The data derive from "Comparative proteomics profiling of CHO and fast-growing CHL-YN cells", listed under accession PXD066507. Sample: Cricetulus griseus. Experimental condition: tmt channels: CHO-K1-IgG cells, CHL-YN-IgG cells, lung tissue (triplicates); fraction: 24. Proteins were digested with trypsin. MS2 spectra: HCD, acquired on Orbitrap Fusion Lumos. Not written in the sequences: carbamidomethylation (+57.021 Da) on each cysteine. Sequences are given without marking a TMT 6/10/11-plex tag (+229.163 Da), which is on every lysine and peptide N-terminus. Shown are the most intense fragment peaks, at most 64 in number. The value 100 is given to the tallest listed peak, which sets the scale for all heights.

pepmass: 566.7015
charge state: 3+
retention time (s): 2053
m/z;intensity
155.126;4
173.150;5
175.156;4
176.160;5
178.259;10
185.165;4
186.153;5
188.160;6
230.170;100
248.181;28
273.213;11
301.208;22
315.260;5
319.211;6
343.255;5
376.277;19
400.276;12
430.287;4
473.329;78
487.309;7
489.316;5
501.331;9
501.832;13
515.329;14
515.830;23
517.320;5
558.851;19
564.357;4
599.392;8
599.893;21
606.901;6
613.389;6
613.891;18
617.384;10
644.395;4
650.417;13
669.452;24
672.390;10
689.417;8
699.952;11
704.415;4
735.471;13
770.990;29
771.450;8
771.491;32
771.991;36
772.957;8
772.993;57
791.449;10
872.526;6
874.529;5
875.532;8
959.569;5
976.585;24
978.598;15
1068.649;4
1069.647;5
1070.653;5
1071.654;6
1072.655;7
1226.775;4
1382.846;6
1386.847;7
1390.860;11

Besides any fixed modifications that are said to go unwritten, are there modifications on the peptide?
No modifications to list.

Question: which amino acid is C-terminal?
Lysine, K.

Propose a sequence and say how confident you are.
AVSGQKPVPK
Assignment confidence: 0.99
Alternative assignments: none in contention

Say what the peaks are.
230.170 → tag ion
273.213 → a1+
301.208 → b1+
376.277 → y1+
400.276 → b2+
473.329 → y2+
487.309 → b3+
515.329 → b6++
613.389 → b8++
644.395 → a5+
669.452 → y4+
672.390 → b5+

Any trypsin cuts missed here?
No site was missed.

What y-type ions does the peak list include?
y1, y2 and y4.

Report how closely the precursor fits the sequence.
The calculated value is m/z 566.7009, and the resulting error is +1.1 ppm.

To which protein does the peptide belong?
non-specific serine/threonine protein kinase (Aurka, A0A8C2MAH7), residues 79 to 88 (not unique: other genes encoding it, 1).